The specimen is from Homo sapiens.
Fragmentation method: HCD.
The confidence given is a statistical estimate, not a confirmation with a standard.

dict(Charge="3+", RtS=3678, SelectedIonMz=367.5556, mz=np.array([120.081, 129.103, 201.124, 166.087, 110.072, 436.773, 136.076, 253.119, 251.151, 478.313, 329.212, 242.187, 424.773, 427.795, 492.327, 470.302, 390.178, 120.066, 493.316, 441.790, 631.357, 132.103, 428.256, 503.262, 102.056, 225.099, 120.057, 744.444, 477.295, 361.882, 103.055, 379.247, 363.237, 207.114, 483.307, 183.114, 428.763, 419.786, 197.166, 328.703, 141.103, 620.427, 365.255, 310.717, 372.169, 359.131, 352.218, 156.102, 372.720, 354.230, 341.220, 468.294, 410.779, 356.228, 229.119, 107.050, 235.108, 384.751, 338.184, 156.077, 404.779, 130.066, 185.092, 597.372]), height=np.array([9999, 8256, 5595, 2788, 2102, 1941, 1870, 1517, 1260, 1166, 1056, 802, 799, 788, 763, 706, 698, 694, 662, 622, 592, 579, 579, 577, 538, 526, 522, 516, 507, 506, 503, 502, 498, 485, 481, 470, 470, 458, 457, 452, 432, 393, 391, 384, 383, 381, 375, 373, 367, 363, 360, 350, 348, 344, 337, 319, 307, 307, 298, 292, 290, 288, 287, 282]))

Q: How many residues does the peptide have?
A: It has 9 residues.

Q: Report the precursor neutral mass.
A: Mass (neutral) 1099.645 Da, computed as (m/z − 1.00728) × 3.

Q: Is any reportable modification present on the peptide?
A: Yes. Present: deamidation on N1.

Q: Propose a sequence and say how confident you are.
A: N[+0.9840]LKLKLHSF 99%

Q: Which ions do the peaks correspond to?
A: immonium F at 120.081 | a2 at 201.124 | y1 at 166.087 | immonium H at 110.072 | y7++ at 436.773 | y2 at 253.119 | int LH at 251.151 | y8+++ at 329.212 | int LK at 242.187 | b7++ at 424.773 | b4 at 470.302 | y3 at 390.178 | y8++ at 493.316 | y5 at 631.357 | y7-NH3++ at 428.256 | y4 at 503.262 | int HS at 225.099 | y6 at 744.444 | p-NH3+++ at 361.882 | int KLH at 379.247 | y3-H2O at 372.169 | b8++ at 468.294 | b2 at 229.119 | y2-H2O at 235.108 | int LHS at 338.184